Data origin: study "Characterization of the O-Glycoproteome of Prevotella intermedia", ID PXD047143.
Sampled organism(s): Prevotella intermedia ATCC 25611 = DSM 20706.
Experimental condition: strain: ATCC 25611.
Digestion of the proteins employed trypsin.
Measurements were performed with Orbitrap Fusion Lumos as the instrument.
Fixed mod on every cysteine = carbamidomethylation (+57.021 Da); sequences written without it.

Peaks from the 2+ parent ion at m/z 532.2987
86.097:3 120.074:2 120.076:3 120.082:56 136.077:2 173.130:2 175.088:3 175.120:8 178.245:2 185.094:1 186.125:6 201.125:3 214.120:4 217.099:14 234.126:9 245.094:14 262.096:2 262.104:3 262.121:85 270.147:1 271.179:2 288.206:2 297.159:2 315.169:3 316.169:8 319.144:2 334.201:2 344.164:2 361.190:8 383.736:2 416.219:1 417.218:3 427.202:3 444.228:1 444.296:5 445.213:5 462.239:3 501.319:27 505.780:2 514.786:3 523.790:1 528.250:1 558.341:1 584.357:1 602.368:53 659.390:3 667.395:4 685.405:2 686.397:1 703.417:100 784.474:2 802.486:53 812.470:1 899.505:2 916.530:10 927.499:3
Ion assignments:
175.120,y1 +R
288.206,y2 +I
444.296,y4 +GV
501.319,y5 +G
602.368,y6 +T
703.417,y7 +T
802.486,y8 +V
916.530,y9 +N
262.121,b2 +FN
361.190,b3 +V
462.239,b4 +T
271.179,y2-NH3
584.357,y6-H2O
685.405,y7-H2O
784.474,y8-H2O
899.505,y9-NH3
245.094,b2-NH3
344.164,b3-NH3
444.228,b4-H2O
445.213,b4-NH3
234.126,a2
523.790,parent-NH3(2+)
173.130,int(VT-CO)
186.125,int(NV-CO)
201.125,int(VT)
214.120,int(NV)
297.159,int(NVT-H2O)
315.169,int(NVT)
416.219,int(NVTT)
86.097,imm. L/I
120.082,imm. F
Ranked matches:
- FNVTTGGVIR (very strong)
Precursor mass error: +0.6 ppm
Explained intensity: 87%
Specificity: one end was not made by the enzyme
Residues whose order the peaks leave open: G7-V8